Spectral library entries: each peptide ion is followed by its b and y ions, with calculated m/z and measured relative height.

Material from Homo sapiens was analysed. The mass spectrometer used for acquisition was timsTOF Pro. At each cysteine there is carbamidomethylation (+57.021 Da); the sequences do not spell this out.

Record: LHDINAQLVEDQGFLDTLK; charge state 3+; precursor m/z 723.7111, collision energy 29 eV
251.150 = 185 <b2> / 260.197 = 122 <y2> / 332.674 = 290 <b6++> / 361.245 = 362 <y3> / 366.177 = 105 <b3> / 396.704 = 285 <b7++> / 453.246 = 999 <b8++> / 461.256 = 375 <y8++> / 476.271 = 285 <y4> / 479.261 = 140 <b4>
502.780 = 504 <b9++> / 518.769 = 402 <y9++> / 567.301 = 265 <b10++> / 583.290 = 797 <y10++> / 589.356 = 589 <y5> / 593.304 = 222 <b5> / 624.815 = 397 <b11++> / 632.825 = 225 <y11++> / 664.341 = 267 <b6> / 688.844 = 252 <b12++>
689.367 = 142 <y12++> / 717.355 = 187 <b13++> / 736.424 = 267 <y6> / 753.396 = 130 <y13++> / 788.914 = 177 <y14++> / 790.889 = 355 <b14++> / 792.400 = 774 <b7> / 793.445 = 72 <y7> / 847.431 = 227 <b15++> / 904.944 = 192 <b16++>
905.484 = 407 <b8> / 921.504 = 315 <y8> / 955.468 = 252 <b17++> / 1004.552 = 155 <b9> / 1012.010 = 165 <b18++> / 1036.531 = 187 <y9> / 1133.595 = 125 <b10> / 1165.573 = 155 <y10> / 1248.622 = 55 <b11> / 1264.642 = 180 <y11>
1377.726 = 127 <y12>

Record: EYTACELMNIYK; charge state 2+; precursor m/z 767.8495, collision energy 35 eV
293.113 = 669 <b2> / 310.176 = 784 <y2> / 394.161 = 717 <b3> / 423.260 = 314 <y3> / 465.198 = 570 <b4> / 537.303 = 523 <y4> / 625.229 = 345 <b5> / 668.344 = 366 <y5> / 781.428 = 727 <y6> / 867.355 = 235 <b7>
910.470 = 701 <y7> / 1070.501 = 654 <y8> / 1141.538 = 340 <y9> / 1225.523 = 167 <b10> / 1242.586 = 999 <y10>

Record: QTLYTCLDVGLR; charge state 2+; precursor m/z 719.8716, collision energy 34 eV
343.198 = 503 <b3> / 345.224 = 384 <y3> / 444.293 = 643 <y4> / 506.261 = 922 <b4> / 559.320 = 426 <y5> / 607.309 = 859 <b5> / 672.404 = 461 <y6> / 767.339 = 63 <b6> / 832.435 = 664 <y7> / 933.482 = 999 <y8>
995.450 = 328 <b8> / 1096.546 = 692 <y9> / 1209.630 = 552 <y10>

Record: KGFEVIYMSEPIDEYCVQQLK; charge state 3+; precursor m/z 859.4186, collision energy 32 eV
388.255 = 214 <y3> / 462.235 = 56 <b4> / 516.314 = 148 <y4> / 615.382 = 184 <y5> / 696.845 = 999 <y11++> / 697.855 = 504 <b12++> / 761.366 = 260 <y12++> / 775.413 = 209 <y6> / 938.476 = 199 <y7> / 1055.523 = 94 <b9>
1058.010 = 209 <y17++> / 1067.519 = 89 <y8> / 1122.532 = 148 <y18++> / 1182.546 = 94 <y9> / 1184.566 = 168 <b10> / 1392.683 = 71 <y11> / 1394.702 = 140 <b12>

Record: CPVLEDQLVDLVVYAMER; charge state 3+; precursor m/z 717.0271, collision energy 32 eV
435.202 = 224 <y3> / 470.243 = 999 <b4> / 506.239 = 523 <y4> / 599.286 = 252 <b5> / 669.302 = 644 <y5> / 714.313 = 831 <b6> / 768.371 = 663 <y6> / 842.371 = 551 <b7> / 867.439 = 467 <y7> / 980.523 = 738 <y8>
1169.551 = 429 <b10>

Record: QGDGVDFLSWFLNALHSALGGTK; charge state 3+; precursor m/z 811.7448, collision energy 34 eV
362.203 = 577 <y4> / 457.204 = 530 <b5> / 633.357 = 891 <y7> / 770.416 = 676 <y8> / 801.425 = 899 <y15++> / 857.967 = 500 <y16++> / 931.502 = 999 <y17++> / 954.537 = 553 <y10> / 989.015 = 423 <y18++> / 1068.580 = 507 <y11>
1153.084 = 69 <y22++>

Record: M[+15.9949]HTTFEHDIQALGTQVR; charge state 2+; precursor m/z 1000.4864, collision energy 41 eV
386.149 = 810 <b3> / 402.246 = 999 <y3> / 560.315 = 873 <y5> / 744.436 = 621 <y7> / 763.308 = 459 <b6> / 1015.394 = 414 <b8> / 1100.606 = 495 <y10> / 1366.707 = 423 <y12> / 1614.823 = 513 <y14>

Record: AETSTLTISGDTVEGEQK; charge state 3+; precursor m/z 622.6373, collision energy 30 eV
345.177 = 344 <y6++> / 525.241 = 830 <y10++> / 632.307 = 999 <y12++> / 704.346 = 574 <b7> / 790.394 = 979 <y7> / 817.430 = 472 <b8> / 904.462 = 648 <b9>

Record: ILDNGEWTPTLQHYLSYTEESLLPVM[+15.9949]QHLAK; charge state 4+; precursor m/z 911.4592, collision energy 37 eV
470.258 = 999 <y8++> / 642.309 = 75 <b6> / 743.387 = 609 <y6> / 842.455 = 496 <y7> / 929.436 = 635 <b8> / 931.472 = 685 <y16++> / 939.508 = 377 <y8> / 1026.489 = 817 <b9> / 1131.539 = 521 <b19++>

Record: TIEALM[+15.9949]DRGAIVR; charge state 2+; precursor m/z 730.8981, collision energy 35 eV
215.139 = 349 <b2> / 344.182 = 249 <b3> / 415.219 = 426 <b4> / 528.303 = 274 <b5> / 933.493 = 999 <y8> / 1046.578 = 507 <y9> / 1117.615 = 174 <y10>

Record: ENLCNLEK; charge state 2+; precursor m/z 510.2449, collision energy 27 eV
276.155 = 813 <y2> / 389.239 = 500 <y3> / 631.250 = 593 <b5> / 663.313 = 703 <y5> / 744.334 = 999 <b6> / 776.397 = 728 <y6>

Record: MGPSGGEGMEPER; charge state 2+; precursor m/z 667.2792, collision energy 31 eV
373.154 = 236 <b4> / 401.214 = 999 <y3> / 530.257 = 673 <y4> / 673.261 = 316 <b8> / 718.319 = 301 <y6> / 804.302 = 562 <b9> / 847.361 = 452 <y7> / 904.383 = 331 <y8> / 933.344 = 487 <b10> / 961.404 = 236 <y9>
1048.436 = 768 <y10> / 1202.511 = 377 <y12>

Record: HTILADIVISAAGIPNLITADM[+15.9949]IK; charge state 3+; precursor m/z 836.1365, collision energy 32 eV
239.114 = 182 <b2> / 407.232 = 186 <y3> / 432.253 = 297 <b8++> / 488.795 = 379 <b9++> / 522.259 = 177 <y4> / 532.311 = 311 <b10++> / 536.319 = 50 <b5> / 566.308 = 318 <y10++> / 567.830 = 218 <b11++> / 593.296 = 107 <y5>
603.348 = 599 <b12++> / 622.850 = 266 <y11++> / 631.859 = 999 <b13++> / 651.346 = 213 <b6> / 651.360 = 193 <y12++> / 686.879 = 191 <y13++> / 688.401 = 477 <b14++> / 694.344 = 259 <y6> / 736.927 = 98 <b15++> / 764.430 = 98 <b7>
807.428 = 186 <y7> / 822.455 = 207 <y16++> / 850.491 = 175 <b17++> / 863.499 = 472 <b8> / 920.512 = 75 <y8> / 976.583 = 216 <b9> / 1034.555 = 259 <y9> / 1063.615 = 50 <b10> / 1131.608 = 313 <y10> / 1134.648 = 116 <y22++>
1205.689 = 139 <b12> / 1244.692 = 118 <y11> / 1262.710 = 111 <b13> / 1301.713 = 95 <y12> / 1372.750 = 75 <y13> / 1375.794 = 82 <b14> / 1530.820 = 73 <y15>

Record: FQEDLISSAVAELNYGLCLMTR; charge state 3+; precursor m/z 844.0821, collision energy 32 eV
520.291 = 747 <y4> / 680.322 = 201 <y5> / 850.427 = 999 <y7>